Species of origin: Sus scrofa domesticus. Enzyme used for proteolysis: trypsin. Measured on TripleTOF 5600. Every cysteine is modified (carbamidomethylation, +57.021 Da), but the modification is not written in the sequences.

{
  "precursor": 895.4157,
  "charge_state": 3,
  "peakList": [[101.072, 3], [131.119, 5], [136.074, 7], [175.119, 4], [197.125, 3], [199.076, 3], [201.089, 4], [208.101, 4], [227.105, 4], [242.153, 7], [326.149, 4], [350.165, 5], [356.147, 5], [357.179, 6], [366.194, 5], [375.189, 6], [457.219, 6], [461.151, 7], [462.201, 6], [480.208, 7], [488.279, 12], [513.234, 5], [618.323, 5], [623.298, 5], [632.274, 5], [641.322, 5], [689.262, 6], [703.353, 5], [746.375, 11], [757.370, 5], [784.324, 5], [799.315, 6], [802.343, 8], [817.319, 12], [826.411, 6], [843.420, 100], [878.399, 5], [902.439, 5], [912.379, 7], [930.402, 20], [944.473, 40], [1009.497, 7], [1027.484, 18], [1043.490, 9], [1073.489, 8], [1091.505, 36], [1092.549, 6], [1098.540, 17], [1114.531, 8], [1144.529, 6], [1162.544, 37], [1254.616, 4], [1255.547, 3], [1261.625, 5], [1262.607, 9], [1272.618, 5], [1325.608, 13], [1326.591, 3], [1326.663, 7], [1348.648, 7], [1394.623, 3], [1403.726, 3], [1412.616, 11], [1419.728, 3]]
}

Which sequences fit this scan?
LQDSEEDLLAGTSYAM[Oxidation]TPEELAER
Estimated confidence: firm

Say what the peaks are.
101.072 [immonium Q], 136.074 [immonium Y], 175.119 [y1+], 201.089 [internal AE], 227.105 [internal PE], 242.153 [b2+], 356.147 [internal PEE], 357.179 [b3+], 461.151 [internal DSEE], 488.279 [y4+], 746.375 [y6+], 799.315 [b7-H2O+], 817.319 [b7+], 843.420 [y7+], 912.379 [b8-H2O+], 930.402 [b8+], 944.473 [y8+], 1043.490 [b9+], 1073.489 [y9-H2O+], 1091.505 [y9+], 1098.540 [y10-CH4SO+], 1114.531 [b10+], 1144.529 [y10-H2O+], 1162.544 [y10+], 1255.547 [b12-NH3+], 1272.618 [b12+], 1325.608 [y11+], 1348.648 [y12-CH4SO+], 1394.623 [y12-H2O+], 1412.616 [y12+]